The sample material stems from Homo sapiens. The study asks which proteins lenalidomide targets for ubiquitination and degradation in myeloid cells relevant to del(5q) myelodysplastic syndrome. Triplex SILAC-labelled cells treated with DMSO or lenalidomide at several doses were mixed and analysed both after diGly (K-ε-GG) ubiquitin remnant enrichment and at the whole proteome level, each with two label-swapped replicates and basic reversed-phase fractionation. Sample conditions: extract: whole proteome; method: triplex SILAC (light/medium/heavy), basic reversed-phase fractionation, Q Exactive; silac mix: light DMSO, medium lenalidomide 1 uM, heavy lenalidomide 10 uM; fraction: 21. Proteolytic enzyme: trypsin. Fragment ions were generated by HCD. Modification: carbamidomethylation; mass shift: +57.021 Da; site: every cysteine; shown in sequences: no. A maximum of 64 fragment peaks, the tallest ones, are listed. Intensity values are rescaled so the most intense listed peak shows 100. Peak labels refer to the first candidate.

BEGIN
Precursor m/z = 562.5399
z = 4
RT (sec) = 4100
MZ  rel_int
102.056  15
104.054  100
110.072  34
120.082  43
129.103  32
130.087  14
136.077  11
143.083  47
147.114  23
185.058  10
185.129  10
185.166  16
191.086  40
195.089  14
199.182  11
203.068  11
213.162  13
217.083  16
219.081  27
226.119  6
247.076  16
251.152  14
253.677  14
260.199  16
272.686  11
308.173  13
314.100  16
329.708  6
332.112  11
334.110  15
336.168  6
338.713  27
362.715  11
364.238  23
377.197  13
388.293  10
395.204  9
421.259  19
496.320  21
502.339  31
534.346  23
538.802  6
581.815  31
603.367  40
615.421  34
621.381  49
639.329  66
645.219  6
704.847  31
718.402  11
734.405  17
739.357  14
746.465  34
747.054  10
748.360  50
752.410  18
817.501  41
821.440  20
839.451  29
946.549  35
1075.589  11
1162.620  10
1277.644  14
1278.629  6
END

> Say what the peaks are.
- 147.114: y1
- 260.199: y2
- 388.293: y3
- 502.339: y4
- 615.421: y5
- 746.465: y6
- 817.501: y7
- 946.549: y8
- 1075.589: y9
- 1162.620: y10
- 581.815: y10(2+)
- 1277.644: y11
- 639.329: y11(2+)
- 704.847: y12(2+)
- 748.360: y13(2+)
- 364.238: b3
- 421.259: b4
- 534.346: b5
- 621.381: b6
- 752.410: b7
- 839.451: b8
- 129.103: y1-H2O
- 130.087: y1-NH3
- 739.357: y13-H2O(2+)
- 603.367: b6-H2O
- 734.405: b7-H2O
- 821.440: b8-H2O
- 199.182: a2
- 185.058: internal DS-H2O
- 191.086: internal SM-CO
- 195.089: internal HG
- 203.068: internal DS
- 217.083: internal SE
- 219.081: internal SM
- 247.076: internal MD
- 251.152: internal IH
- 308.173: internal IHG
- 314.100: internal DSE-H2O
- 332.112: internal DSE
- 334.110: internal SMD
- 395.204: internal HGLS
- 102.056: immonium E
- 104.054: immonium M
- 110.072: immonium H

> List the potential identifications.
LIHGLSMSMDSEEAMINKLK - almost certain

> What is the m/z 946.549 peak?
The signal at m/z 946.549 corresponds to y8, namely the last 8 residues (EAMINKLK), charge 1+.

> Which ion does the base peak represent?
The signal at m/z 104.054 is annotated immonium M: the immonium ion of methionine.

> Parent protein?
Cullin-2 (CUL2, Q13617), residues 443 to 462.